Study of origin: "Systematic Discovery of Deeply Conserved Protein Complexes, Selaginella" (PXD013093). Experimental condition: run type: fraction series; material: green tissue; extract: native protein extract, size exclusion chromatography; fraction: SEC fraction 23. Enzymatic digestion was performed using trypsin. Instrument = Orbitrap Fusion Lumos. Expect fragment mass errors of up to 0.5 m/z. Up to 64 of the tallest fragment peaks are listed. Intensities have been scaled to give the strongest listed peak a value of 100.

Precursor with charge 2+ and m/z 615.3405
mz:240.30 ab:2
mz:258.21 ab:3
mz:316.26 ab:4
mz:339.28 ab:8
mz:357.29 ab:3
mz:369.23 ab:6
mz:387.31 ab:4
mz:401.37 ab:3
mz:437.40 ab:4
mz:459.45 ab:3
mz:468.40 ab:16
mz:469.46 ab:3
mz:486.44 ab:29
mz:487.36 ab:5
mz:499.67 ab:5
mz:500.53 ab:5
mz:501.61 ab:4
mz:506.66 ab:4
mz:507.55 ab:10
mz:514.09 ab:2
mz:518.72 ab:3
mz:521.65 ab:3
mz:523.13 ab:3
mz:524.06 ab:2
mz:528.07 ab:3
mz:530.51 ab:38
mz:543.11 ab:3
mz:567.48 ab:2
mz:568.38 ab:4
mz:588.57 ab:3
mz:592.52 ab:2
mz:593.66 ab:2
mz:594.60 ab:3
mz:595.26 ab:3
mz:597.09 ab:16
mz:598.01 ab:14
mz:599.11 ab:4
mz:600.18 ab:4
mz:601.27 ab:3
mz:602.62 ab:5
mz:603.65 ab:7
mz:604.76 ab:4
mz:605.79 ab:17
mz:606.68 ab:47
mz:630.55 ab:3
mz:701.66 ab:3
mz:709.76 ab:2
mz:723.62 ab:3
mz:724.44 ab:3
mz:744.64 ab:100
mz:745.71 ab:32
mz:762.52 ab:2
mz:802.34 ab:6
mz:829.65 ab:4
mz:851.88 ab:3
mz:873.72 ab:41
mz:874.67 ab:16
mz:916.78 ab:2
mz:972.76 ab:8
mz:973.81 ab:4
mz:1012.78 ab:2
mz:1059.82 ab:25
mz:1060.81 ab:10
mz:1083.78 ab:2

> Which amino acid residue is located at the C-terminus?
K (lysine).

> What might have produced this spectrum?
AVSVEPSTLQAK (very strong, 99%)

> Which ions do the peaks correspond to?
459.45 y4
744.64 y7
873.72 y8
437.40 y8++
972.76 y9
1059.82 y10
530.51 y10++
486.44 b5
1012.78 b10
1083.78 b11
630.55 y6-NH3
240.30 b3-H2O
339.28 b4-H2O
468.40 b5-H2O
606.68 p-H2O++
487.36 b5 isotope
745.71 y7 isotope
874.67 y8 isotope
973.81 y9 isotope
1060.81 y10 isotope

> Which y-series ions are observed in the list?
y4, y7, y8, y9 and y10.